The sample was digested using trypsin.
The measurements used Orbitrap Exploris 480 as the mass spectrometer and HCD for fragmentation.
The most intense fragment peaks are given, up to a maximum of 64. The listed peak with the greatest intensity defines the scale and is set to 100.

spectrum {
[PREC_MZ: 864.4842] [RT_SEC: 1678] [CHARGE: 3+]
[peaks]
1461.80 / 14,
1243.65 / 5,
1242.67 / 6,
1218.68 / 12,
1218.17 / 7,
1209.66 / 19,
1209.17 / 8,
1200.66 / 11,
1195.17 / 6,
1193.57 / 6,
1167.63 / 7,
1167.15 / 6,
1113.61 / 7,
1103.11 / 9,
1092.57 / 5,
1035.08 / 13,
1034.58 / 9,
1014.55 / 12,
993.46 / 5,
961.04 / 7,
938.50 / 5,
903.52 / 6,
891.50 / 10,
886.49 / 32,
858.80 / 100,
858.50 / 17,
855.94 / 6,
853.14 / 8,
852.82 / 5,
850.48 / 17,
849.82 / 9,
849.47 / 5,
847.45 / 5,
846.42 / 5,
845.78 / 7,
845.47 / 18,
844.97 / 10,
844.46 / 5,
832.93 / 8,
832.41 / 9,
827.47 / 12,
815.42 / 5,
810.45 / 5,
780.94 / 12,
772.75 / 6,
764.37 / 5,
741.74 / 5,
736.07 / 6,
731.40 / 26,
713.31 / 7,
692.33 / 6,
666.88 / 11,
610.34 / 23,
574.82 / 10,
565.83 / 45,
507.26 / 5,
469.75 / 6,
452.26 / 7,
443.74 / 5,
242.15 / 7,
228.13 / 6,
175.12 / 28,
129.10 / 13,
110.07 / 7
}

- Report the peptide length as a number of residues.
  21 amino acid residues.

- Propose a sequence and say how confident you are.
  LQQHFRQPLAIEVQPLRQFSR
Reliability: 99%
Also possible: none

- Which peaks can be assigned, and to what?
  110.07 → imm H
175.12 → y1
228.13 → internal-VQ
242.15 → b2
443.74 → y7-NH3²⁺
452.26 → y7²⁺
469.75 → b7²⁺
507.26 → b4
565.83 → y9²⁺
574.82 → b9²⁺
610.34 → b10²⁺
666.88 → b11²⁺
731.40 → b12²⁺
780.94 → b13²⁺
810.45 → b6
827.47 → y14²⁺
844.97 → b14²⁺
845.47 → b14²⁺ 13C
858.80 → precursor-NH3³⁺
886.49 → y7-NH3
891.50 → y15²⁺
903.52 → y7
938.50 → b7
961.04 → y16-NH3²⁺
1014.55 → y8-NH3
1034.58 → y17-NH3²⁺
1035.08 → y17-NH3²⁺ 13C
1103.11 → y18-NH3²⁺
1113.61 → y9-NH3
1167.15 → y19-NH3²⁺
1200.66 → b20-NH3²⁺
1209.17 → b20²⁺
1242.67 → y10-NH3
1461.80 → b12

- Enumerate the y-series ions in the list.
  y1, y7, y9, y14 and y15.